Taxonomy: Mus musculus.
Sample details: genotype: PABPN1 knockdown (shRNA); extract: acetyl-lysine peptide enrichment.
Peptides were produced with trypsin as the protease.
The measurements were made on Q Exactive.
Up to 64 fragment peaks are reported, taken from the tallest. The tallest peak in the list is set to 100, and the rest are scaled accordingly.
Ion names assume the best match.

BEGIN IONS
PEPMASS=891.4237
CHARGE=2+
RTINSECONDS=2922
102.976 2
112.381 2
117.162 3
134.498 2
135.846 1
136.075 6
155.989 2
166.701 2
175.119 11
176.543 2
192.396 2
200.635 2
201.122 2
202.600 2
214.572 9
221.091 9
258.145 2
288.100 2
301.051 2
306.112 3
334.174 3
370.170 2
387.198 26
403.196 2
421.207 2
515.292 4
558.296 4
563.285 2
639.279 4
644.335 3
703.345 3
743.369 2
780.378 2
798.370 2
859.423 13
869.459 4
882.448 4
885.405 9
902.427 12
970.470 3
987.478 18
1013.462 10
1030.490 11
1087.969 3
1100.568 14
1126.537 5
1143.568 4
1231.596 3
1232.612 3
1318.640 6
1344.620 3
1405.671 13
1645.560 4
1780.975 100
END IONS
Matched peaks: none made
Candidate sequences: unidentified